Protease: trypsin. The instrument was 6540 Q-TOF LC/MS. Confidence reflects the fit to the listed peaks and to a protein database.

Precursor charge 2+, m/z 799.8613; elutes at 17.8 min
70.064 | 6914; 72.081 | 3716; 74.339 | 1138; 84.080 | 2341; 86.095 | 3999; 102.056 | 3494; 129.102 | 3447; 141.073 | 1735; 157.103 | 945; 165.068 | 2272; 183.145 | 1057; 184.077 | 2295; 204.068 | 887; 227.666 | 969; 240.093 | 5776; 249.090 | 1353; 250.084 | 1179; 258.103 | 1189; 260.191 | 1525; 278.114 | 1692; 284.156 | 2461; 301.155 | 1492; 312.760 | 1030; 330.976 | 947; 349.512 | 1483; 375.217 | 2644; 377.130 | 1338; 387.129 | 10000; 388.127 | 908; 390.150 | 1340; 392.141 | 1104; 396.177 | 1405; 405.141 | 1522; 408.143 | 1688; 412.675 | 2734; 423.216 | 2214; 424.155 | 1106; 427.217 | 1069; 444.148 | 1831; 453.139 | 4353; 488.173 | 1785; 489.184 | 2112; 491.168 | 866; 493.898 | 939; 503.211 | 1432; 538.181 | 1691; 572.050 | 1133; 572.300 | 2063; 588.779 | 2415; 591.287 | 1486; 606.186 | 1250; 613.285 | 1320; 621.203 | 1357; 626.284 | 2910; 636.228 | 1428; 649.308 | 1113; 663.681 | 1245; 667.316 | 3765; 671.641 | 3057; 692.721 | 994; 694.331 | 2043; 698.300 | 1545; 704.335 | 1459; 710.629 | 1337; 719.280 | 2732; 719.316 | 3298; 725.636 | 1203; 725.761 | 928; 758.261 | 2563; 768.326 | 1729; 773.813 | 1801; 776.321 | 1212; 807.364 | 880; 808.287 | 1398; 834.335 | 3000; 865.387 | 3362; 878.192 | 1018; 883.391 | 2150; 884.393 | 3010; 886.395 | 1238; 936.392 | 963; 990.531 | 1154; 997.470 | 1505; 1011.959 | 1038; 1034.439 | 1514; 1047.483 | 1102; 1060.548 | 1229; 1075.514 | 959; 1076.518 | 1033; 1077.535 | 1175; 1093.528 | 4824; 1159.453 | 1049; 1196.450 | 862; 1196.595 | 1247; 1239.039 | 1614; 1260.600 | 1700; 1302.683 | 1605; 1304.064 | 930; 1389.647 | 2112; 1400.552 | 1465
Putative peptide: EQM(+15.99)TPLSEYEDKL, probability 99%
Molecular formula: C68H107N15O27S; Calculated monoisotopic mass: 1597.7182 Da; Precursor error: -6.3 ppm; Share of listed intensity explained: 36%; Backbone bonds with an ion: 7 of 12; Order taken from the database: E1-Q2, P5-L6, S7-E8, Y9-E10, K12-L13
Assigned peaks:
mz,ion
260.191,y2
375.217,y3
667.316,y5
883.391,y7
1093.528,y9
258.103,b2
405.141,b3
649.308,y5-H2O
865.387,y7-H2O
1075.514,y9-H2O
1076.518,y9-NH3
588.779,y10-H2O^2
240.093,b2-H2O
387.129,b3-H2O
488.173,b4-H2O
698.300,b6-H2O
102.056,a1
427.217,PLSE internal
719.316,PLSEYE internal
70.064,P immonium
84.080,K-NH3 immonium
86.095,L/I immonium
388.127,b3-H2O isotope
1077.535,y9-NH3 isotope